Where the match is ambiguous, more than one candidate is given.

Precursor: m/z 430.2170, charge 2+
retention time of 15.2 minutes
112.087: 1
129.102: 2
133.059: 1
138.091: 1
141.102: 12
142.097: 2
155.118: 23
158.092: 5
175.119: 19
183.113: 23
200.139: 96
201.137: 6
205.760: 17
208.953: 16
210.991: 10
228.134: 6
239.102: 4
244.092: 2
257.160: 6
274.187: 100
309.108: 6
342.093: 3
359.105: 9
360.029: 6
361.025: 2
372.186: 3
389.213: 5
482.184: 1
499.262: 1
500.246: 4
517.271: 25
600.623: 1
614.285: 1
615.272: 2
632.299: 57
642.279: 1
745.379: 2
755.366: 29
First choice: NIDQDVR
ID confidence: almost certain, 99%
Modifications: none; Molecular formula: C34H58N12O14; Precursor mass error: -0.1 ppm; Matched intensity: 66%; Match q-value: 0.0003; Taxon: Pyrococcus furiosus; Order not shown by the fragments: none
Peak annotations: [(112.087, "Imm-R-NH3"), (158.092, "y1-NH3"), (175.119, "y1"), (200.139, "a2"), (228.134, "b2"), (244.092, "int(DQ)"), (257.160, "y2-NH3"), (274.187, "y2"), (372.186, "y3-NH3"), (389.213, "y3"), (499.262, "y4-H2O"), (500.246, "y4-NH3"), (517.271, "y4"), (614.285, "y5-H2O"), (615.272, "y5-NH3"), (632.299, "y5"), (745.379, "y6")]

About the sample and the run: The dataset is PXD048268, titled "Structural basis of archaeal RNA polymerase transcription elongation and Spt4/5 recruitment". The sample was prepared from Pyrococcus furiosus. Structure-function study of archaeal RNA polymerase and Spt4/5 in Pyrococcus furiosus. Affinity purification-mass spectrometry compared His-tagged RNA polymerase (rpoD-tagged strain) pulldowns with a His-tag-only control strain to identify interacting proteins, four replicates each. Sample details: material: His-tag affinity eluate from cell lysate; genotype: His-tagged rpoD (RNA polymerase subunit D); treatment: pulldown bait: His-tagged RNA polymerase; time: 12 hours growth; medium: half-strength SME with yeast extract, peptone, pyruvate; setting: 95 °C, anaerobic. Proteins were cut into peptides with trypsin. MS instrument: Q Exactive HF.